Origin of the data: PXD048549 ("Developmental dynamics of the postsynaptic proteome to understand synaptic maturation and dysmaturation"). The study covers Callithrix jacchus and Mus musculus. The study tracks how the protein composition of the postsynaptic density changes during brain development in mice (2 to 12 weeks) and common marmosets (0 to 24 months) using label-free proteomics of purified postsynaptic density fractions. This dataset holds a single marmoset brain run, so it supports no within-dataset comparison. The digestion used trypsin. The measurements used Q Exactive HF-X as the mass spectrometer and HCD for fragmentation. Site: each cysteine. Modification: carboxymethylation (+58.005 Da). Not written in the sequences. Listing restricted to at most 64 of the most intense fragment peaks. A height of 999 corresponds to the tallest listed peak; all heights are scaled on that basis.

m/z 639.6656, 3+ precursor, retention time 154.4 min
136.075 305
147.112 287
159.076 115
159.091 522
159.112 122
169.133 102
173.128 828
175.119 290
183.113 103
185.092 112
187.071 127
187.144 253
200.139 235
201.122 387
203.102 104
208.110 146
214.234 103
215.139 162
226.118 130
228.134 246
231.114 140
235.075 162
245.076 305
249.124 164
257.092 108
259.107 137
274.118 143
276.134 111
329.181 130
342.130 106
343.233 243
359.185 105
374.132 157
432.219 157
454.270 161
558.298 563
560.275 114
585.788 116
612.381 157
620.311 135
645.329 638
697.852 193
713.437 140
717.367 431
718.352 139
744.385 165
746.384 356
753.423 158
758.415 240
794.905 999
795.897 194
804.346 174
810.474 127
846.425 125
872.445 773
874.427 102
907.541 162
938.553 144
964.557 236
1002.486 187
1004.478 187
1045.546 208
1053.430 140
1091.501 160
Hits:
#1 SLQPPPGRPDPELSSSPR, probability 90%
Mods: none
Theoretical neutral mass: 1915.9752 Da
Intensity explained: 31%
Backbone bonds with an ion: 6 of 17
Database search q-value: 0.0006
Source protein: BR serine/threonine kinase 1 (BRSK1, F6X7E2)
Protein's organism: Callithrix jacchus
Observed mass: 1915.975 Da
Residues whose order the peaks leave open: S1-L2, P6-D10, P11-P17
Annotation:
173.128 a2
175.119 y1
183.113 b2-H2O
201.122 b2
329.181 b3
342.130 int(DPE)
620.311 int(PPGRPD)
697.852 y13^2
746.384 y14^2
794.905 y15^2
872.445 y8
1045.546 b10
Looks chimeric with: EFDELSPSAQR (2+), giving y5 558.298, y6 645.329, y7 758.415, y9 1002.486